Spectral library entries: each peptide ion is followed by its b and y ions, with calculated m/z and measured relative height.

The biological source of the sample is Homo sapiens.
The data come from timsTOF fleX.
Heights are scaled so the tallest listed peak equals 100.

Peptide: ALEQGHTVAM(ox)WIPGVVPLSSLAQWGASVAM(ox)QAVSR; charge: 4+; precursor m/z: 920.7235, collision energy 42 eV
725.861	49	b13++
737.358	11	b7+
836.426	53	b8+
853.440	48	b16++
877.456	12	y8+
907.463	69	b9+
964.488	62	y9+
988.007	62	y19++
1002.025	42	b19++
1035.525	55	y10+
1037.541	100	y20++
1045.541	25	b20++
1054.499	86	b10+
1092.547	14	y11+
1115.586	41	y22++
1137.601	65	b22++
1164.112	54	y23++
1240.578	29	b11+

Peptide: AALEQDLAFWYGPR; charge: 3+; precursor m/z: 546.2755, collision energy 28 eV
812.415	100	b8+
825.404	17	y6+
896.441	93	y7+
959.483	77	b9+
1009.525	70	y8+
1124.552	40	y9+

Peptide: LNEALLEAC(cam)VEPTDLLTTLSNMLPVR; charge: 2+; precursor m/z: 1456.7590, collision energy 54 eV
816.440	61	y7+
854.462	58	b8+
929.524	15	y8+
1014.492	53	b9+
1030.571	36	y9+
1113.561	33	b10+
1131.619	20	y10+
1242.604	36	b11+
1244.703	100	y11+

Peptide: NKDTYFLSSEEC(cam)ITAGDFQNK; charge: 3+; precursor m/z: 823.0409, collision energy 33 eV
577.269	84	y10++
769.352	35	b6+
779.368	57	y7+
844.877	62	b14++
880.396	100	b15++
880.416	57	y8+
882.436	42	b7+
908.907	28	b16++
966.420	51	b17++
969.468	55	b8+
993.500	42	y9+
1039.954	73	b18++
1103.984	90	b19++
1153.531	30	y10+

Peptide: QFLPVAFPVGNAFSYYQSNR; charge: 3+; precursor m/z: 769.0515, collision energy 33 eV
568.262	28	y9++
803.445	88	b7+
900.498	100	b8+
917.411	20	y7+
958.968	100	y17++
999.566	47	b9+
1015.510	29	y18++
1056.588	64	b10+
1064.480	67	y8+
1249.560	68	y10+

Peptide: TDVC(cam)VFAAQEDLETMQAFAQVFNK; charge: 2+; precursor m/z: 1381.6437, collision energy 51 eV
853.457	81	y7+
864.392	22	b8+
924.494	96	y8+
992.451	81	b9+
1052.552	100	y9+
1121.493	76	b10+
1183.593	67	y10+

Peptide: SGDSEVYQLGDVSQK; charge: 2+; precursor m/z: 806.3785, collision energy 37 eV
476.162	9	b5+
746.404	26	y7+
874.463	25	y8+
979.437	33	b9+
1036.458	29	b10+
1037.526	100	y9+
1136.595	57	y10+

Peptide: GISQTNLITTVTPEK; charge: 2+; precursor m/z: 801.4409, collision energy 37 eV
775.420	36	y7+
827.462	43	b8+
888.504	42	y8+
928.510	10	b9+
1001.588	100	y9+
1029.557	35	b10+
1115.631	46	y10+
1216.678	37	y11+

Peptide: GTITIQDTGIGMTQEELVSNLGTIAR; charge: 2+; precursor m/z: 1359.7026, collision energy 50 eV
831.468	16	y8+
887.447	100	b9+
930.537	48	y9+
1000.531	18	b10+
1057.552	21	b11+